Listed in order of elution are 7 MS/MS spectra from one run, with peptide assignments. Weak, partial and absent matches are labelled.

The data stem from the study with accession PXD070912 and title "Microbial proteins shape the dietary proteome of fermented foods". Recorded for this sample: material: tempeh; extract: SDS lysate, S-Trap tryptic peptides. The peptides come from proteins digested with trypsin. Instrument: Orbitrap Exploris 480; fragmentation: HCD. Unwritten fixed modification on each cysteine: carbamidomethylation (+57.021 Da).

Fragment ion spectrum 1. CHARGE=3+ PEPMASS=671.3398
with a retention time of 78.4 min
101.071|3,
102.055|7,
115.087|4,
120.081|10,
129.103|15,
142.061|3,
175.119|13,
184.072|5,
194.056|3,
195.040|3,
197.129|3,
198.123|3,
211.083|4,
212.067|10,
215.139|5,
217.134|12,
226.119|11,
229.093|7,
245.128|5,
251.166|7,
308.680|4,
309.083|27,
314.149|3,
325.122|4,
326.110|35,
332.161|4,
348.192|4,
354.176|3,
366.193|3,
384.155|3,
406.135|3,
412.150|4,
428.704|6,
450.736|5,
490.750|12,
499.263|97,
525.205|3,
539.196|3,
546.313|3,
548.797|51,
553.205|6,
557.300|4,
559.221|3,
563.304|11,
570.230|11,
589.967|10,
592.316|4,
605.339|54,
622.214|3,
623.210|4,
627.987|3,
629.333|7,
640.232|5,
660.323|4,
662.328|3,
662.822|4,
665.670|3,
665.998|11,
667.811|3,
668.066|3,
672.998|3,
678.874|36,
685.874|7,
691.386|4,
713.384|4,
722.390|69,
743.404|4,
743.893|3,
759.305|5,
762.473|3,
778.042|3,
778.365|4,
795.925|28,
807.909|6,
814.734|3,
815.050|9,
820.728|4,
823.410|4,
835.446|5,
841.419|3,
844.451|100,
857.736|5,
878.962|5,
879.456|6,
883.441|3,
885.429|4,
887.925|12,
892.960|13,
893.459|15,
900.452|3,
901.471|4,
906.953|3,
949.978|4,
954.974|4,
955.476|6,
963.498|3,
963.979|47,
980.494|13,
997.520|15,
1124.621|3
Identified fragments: no ion series assigned
Suggested sequence: no peptide assigned

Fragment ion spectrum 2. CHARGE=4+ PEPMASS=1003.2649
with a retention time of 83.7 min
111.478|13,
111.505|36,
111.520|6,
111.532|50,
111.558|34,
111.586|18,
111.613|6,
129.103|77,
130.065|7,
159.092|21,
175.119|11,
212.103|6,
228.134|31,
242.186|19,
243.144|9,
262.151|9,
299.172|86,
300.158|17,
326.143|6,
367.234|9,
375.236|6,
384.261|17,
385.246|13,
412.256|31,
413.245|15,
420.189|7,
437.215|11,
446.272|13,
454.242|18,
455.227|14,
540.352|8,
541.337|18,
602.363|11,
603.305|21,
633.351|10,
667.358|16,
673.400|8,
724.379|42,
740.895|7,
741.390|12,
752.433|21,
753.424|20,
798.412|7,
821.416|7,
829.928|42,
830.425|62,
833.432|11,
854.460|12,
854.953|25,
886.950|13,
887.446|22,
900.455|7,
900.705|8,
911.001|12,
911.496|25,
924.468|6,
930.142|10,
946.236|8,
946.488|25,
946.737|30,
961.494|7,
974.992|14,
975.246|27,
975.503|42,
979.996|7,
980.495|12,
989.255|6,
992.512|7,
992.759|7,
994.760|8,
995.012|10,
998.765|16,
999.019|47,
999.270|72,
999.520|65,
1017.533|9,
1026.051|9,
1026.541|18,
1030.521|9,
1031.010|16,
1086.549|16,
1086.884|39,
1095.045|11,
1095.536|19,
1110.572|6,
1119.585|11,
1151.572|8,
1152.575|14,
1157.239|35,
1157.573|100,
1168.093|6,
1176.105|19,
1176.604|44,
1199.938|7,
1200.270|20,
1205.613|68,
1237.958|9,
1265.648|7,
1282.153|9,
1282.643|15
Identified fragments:
m/z 175.119: y1
m/z 262.151: y2
m/z 375.236: y3
m/z 446.272: y4
m/z 602.363: y6
m/z 673.400: y7
m/z 833.432: y8
m/z 961.494: y9
m/z 1205.613: y11
m/z 603.305: y11++
m/z 667.358: y12++
m/z 724.379: y13++
m/z 829.928: y15++
m/z 886.950: y16++
m/z 979.996: y17++
m/z 1030.521: y18++
m/z 1095.045: y19++
m/z 1151.572: y20++
m/z 1086.884: y29+++
m/z 1157.573: y31+++
m/z 1200.270: y32+++
m/z 1237.958: y33+++
m/z 946.488: y34++++
m/z 974.992: y35++++
m/z 228.134: b2
m/z 299.172: b3
m/z 412.256: b4
m/z 540.352: b5
m/z 752.433: b7
m/z 633.351: b11++
m/z 741.390: b13++
m/z 798.412: b15++
m/z 854.953: b16++
m/z 911.496: b17++
m/z 1026.541: b19++
m/z 1119.585: b20++
m/z 1176.604: b21++
m/z 1282.153: b23++
m/z 821.416: y15-NH3++
m/z 1017.533: b19-H2O++
m/z 1110.572: b20-H2O++
m/z 1168.093: b21-NH3++
m/z 384.261: a4
m/z 998.765: prec-H2O++++
m/z 999.019: prec-NH3++++
m/z 212.103: internal NP
m/z 242.186: internal LK
m/z 243.144: internal NK
m/z 454.242: internal PNNK
m/z 159.092: W immonium
m/z 830.425: y15++ M+1
m/z 887.446: y16++ M+1
m/z 946.737: y34++++ M+1
m/z 975.246: y35++++ M+1
m/z 975.503: y35++++ M+2
m/z 980.495: y17++ M+1
m/z 999.270: prec-NH3++++ M+1
m/z 999.520: prec-NH3++++ M+2
Suggested sequence: LNALKPDN[Deamidated]RIESEGGLIETWNPNNKPFQCAGVALSR (confidence 80%)

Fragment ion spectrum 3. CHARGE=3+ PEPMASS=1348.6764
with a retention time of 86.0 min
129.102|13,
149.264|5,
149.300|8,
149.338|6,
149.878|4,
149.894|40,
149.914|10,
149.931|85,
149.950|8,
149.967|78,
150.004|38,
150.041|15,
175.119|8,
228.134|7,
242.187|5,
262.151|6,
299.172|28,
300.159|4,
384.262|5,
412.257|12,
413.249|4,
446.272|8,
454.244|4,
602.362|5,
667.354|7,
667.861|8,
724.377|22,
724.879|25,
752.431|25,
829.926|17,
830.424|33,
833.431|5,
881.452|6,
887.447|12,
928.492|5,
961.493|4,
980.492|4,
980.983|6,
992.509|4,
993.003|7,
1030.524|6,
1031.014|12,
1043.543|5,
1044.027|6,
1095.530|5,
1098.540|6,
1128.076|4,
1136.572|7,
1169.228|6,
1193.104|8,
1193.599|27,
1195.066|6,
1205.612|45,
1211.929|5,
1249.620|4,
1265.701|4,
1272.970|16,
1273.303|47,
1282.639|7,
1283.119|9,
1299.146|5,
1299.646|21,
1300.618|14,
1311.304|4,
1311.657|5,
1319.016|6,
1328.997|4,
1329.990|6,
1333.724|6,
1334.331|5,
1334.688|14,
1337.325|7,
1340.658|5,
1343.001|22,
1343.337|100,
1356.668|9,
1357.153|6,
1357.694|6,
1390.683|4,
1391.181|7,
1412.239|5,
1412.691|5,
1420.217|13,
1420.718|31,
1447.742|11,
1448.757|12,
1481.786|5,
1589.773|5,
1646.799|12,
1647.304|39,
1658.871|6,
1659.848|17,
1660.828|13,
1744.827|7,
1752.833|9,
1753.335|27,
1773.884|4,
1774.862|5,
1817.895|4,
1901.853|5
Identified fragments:
m/z 175.119: y1
m/z 262.151: y2
m/z 446.272: y4
m/z 602.362: y6
m/z 833.431: y8
m/z 961.493: y9
m/z 1205.612: y11
m/z 1333.724: y12
m/z 667.354: y12++
m/z 1447.742: y13
m/z 724.377: y13++
m/z 1658.871: y15
m/z 829.926: y15++
m/z 1030.524: y18++
m/z 1646.799: y29++
m/z 1752.833: y31++
m/z 1272.970: y34+++
m/z 228.134: b2
m/z 299.172: b3
m/z 412.257: b4
m/z 752.431: b7
m/z 1265.701: b11
m/z 1481.786: b13
m/z 928.492: b17++
m/z 993.003: b18++
m/z 1043.543: b19++
m/z 1136.572: b20++
m/z 1193.599: b21++
m/z 1299.146: b23++
m/z 1420.217: b25++
m/z 1334.688: b12-H2O
m/z 667.861: b12-H2O++
m/z 384.262: a4
m/z 1343.001: prec-NH3+++
m/z 454.244: internal PNNK
m/z 724.879: y13++ M+1
m/z 830.424: y15++ M+1
m/z 1273.303: y34+++ M+1
m/z 1420.718: b25++ M+1
m/z 1448.757: y13 M+1
m/z 1647.304: y29++ M+1
m/z 1753.335: y31++ M+1
Suggested sequence: LNALKPDN[Deamidated]RIESEGGFIETWNPNNKPFQCAGVALSR (confidence 50%); LNALKPDNRIESEGGFIETWNPN[Deamidated]NKPFQCAGVALSR (confidence 35%)
Localization is not certain.

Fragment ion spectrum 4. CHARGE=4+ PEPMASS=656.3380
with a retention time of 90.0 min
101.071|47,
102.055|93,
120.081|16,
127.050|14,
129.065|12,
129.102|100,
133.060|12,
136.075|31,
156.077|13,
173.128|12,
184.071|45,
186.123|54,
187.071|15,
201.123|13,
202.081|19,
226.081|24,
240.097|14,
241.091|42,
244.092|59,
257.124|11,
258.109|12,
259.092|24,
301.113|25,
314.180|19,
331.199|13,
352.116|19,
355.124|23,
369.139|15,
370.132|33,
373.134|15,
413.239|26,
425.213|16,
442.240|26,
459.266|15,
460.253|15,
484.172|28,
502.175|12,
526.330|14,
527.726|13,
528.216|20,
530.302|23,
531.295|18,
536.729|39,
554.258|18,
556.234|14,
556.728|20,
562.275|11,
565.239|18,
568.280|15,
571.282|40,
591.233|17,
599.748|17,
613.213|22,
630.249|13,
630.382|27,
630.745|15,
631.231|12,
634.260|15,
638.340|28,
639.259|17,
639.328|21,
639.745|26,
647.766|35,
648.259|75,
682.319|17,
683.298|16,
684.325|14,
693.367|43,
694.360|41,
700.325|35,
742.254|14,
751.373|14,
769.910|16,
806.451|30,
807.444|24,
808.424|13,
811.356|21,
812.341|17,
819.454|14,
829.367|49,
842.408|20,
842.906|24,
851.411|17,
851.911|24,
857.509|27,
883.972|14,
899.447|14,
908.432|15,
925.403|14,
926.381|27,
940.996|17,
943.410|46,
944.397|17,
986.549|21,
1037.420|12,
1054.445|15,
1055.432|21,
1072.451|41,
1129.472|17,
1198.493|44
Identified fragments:
m/z 460.253: y4
m/z 531.295: y5
m/z 694.360: y6
m/z 807.444: y7
m/z 314.180: b3
m/z 751.373: b13++
m/z 851.911: b15++
m/z 568.280: b15+++
m/z 842.906: b15-H2O++
m/z 899.447: b16-H2O++
m/z 120.081: F immonium
m/z 136.075: Y immonium
Suggested sequence: KNAMFVPHYN[Deamidated]LNANSIIYALN[Deamidated]GR (confidence 20%); KNAMFVPHYNLN[Deamidated]ANSIIYALN[Deamidated]GR (confidence 15%); KN[Deamidated]AMFVPHYNLNANSIIYALN[Deamidated]GR (confidence 15%)
Localization is not certain.

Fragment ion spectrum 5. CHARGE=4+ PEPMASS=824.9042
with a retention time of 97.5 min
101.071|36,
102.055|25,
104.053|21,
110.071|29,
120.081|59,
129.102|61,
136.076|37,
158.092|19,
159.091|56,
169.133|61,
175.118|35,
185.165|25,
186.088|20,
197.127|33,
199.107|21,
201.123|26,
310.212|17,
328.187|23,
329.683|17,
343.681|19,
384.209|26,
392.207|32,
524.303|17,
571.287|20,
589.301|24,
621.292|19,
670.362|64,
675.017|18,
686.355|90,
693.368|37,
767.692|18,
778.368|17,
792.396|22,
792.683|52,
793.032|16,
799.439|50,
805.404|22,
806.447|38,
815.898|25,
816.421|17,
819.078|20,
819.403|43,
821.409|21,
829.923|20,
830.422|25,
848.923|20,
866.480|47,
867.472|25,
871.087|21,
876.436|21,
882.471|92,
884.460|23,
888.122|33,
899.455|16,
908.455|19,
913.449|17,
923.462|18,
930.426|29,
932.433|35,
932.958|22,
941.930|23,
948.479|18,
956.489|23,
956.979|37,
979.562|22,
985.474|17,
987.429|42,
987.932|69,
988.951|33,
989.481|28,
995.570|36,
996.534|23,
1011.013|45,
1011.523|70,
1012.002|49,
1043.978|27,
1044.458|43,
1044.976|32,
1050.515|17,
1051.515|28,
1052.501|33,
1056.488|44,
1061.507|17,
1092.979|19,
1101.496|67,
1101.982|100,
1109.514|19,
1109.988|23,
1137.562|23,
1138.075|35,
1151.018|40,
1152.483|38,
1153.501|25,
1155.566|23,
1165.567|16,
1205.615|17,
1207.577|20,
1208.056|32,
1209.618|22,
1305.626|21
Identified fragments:
m/z 621.292: y5
m/z 1152.483: y9
m/z 987.429: y16++
m/z 1043.978: y17++
m/z 1101.496: y18++
m/z 1151.018: y19++
m/z 767.692: y19+++
m/z 1207.577: y20++
m/z 1305.626: y22++
m/z 199.107: b2
m/z 686.355: b6
m/z 882.471: b8
m/z 995.570: b9
m/z 1209.618: b21++
m/z 1050.515: b27+++
m/z 129.102: y1-H2O
m/z 1092.979: y18-NH3++
m/z 310.212: internal PVL
m/z 328.187: internal LVD
m/z 101.071: Q immonium
m/z 102.055: E immonium
m/z 104.053: M immonium
m/z 110.071: H immonium
m/z 136.076: Y immonium
m/z 159.091: W immonium
m/z 987.932: y16++ M+1
Suggested sequence: TPLM[Oxidation]QVPVLVDLN[Deamidated]GNHLWVNCEQHYSSK selected as M+1 (confidence 50%); TPLM[Oxidation]QVPVLVDLNGN[Deamidated]HLWVNCEQHYSSK selected as M+1 (confidence 40%)

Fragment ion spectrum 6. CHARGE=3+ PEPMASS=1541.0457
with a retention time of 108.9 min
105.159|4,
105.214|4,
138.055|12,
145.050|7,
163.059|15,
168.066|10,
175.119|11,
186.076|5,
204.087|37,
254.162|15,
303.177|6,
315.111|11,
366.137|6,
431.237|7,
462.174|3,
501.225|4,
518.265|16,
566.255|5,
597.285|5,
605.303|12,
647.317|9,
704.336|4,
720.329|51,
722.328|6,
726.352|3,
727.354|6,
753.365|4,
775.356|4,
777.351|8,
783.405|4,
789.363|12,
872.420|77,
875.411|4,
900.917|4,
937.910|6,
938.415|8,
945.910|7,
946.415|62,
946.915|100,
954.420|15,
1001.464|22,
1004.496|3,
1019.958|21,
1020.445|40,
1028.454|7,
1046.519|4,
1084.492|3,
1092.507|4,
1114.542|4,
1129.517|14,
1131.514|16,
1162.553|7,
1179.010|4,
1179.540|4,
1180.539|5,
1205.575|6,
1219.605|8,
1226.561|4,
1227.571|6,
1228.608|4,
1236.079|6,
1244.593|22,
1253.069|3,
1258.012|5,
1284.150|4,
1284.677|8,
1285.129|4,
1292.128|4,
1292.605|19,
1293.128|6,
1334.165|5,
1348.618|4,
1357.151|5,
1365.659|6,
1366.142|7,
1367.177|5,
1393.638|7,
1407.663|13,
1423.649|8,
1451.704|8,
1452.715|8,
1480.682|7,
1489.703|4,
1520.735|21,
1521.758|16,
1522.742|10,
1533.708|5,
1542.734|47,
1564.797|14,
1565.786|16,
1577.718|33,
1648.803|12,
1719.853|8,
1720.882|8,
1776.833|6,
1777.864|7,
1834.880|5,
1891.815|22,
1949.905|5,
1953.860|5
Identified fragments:
m/z 175.119: y1
m/z 303.177: y2
m/z 431.237: y3
m/z 518.265: y4
m/z 647.317: y5
m/z 775.356: y6
m/z 872.420: y7
m/z 1001.464: y8
m/z 1129.517: y9
m/z 1292.605: y10
m/z 1393.638: y11
m/z 1480.682: y12
m/z 1577.718: y13
m/z 789.363: y13++
m/z 1891.815: y16
m/z 946.415: y16++
m/z 1019.958: y17++
m/z 254.162: b2
m/z 605.303: b5
m/z 720.329: b6
m/z 777.351: b7
m/z 1131.514: b10
m/z 566.255: b10++
m/z 1244.593: b11
m/z 1407.663: b12
m/z 704.336: b12++
m/z 1520.735: b13
m/z 1648.803: b14
m/z 1776.833: b15
m/z 1292.128: b23++
m/z 1365.659: b24++
m/z 937.910: y16-NH3++
m/z 1226.561: b11-H2O
m/z 1227.571: b11-NH3
m/z 1357.151: b24-NH3++
m/z 315.111: internal PGC
m/z 938.415: y16-NH3++ M+1
m/z 946.915: y16++ M+1
Suggested sequence: RPSYTN[Deamidated]GPQEIYIQQGN[Deamidated]GIFGM[Oxidation]IFPGCPSTYQEPQESQQR (confidence 75%); RPSYTN[Deamidated]GPQEIYIQQGNGIFGM[Oxidation]IFPGCPSTYQEPQESQQR selected as M+1 (confidence 15%); RPSYTN[Deamidated]GPQEIYIQQ[Deamidated]GNGIFGM[Oxidation]IFPGCPSTYQEPQESQQR (confidence 10%)

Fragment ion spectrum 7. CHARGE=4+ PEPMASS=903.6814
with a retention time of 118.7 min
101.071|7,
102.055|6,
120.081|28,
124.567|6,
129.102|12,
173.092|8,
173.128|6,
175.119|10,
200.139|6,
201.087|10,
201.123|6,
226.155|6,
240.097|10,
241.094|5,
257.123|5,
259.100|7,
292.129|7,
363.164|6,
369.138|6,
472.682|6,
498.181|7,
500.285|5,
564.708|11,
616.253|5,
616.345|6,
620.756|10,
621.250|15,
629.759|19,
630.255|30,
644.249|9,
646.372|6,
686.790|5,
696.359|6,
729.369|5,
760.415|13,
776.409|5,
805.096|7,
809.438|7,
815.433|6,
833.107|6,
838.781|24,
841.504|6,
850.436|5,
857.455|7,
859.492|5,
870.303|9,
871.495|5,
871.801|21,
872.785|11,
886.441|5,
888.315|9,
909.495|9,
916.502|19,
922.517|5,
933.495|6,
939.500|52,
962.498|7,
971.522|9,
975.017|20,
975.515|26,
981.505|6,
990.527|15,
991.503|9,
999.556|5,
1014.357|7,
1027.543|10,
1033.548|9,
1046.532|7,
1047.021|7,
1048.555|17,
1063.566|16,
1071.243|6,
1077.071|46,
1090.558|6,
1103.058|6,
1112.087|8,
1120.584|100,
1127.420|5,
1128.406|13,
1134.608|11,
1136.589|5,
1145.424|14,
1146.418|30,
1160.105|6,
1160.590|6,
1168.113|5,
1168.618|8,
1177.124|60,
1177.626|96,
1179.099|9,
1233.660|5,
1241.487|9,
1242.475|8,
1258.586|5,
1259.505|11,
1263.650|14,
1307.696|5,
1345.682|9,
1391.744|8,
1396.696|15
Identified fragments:
m/z 175.119: y1
m/z 646.372: y5
m/z 760.415: y6
m/z 859.492: y7
m/z 916.502: y8
m/z 1063.566: y9
m/z 1134.608: y10
m/z 1263.650: y11
m/z 1391.744: y12
m/z 939.500: y16++
m/z 975.017: y17++
m/z 1048.555: y18++
m/z 1077.071: y19++
m/z 1120.584: y20++
m/z 1177.124: y21++
m/z 1233.660: y22++
m/z 257.123: b2
m/z 644.249: b5
m/z 1146.418: b10
m/z 1259.505: b11
m/z 1046.532: y9-NH3
m/z 1168.113: y21-H2O++
m/z 1168.618: y21-NH3++
m/z 240.097: b2-NH3
m/z 369.138: b3-NH3
m/z 498.181: b4-NH3
m/z 870.303: b7-NH3
m/z 1014.357: b9-NH3
m/z 1128.406: b10-H2O
m/z 1241.487: b11-H2O
m/z 1242.475: b11-NH3
m/z 101.071: a1
m/z 616.253: a5
m/z 173.092: internal EA-CO
m/z 173.128: internal LS-CO
m/z 201.087: internal EA
m/z 201.123: internal LS
m/z 292.129: internal SGF
m/z 363.164: internal SGFA
m/z 102.055: E immonium
m/z 120.081: F immonium
m/z 975.515: y17++ M+1
m/z 1177.626: y21++ M+1
Suggested sequence: QQEEENEGSN[Deamidated]ILSGFAPEFLKEAFGVNMQIVR (confidence 45%); QQEEEN[Deamidated]EGSNILSGFAPEFLKEAFGVNMQIVR (confidence 40%)
Localization is not certain.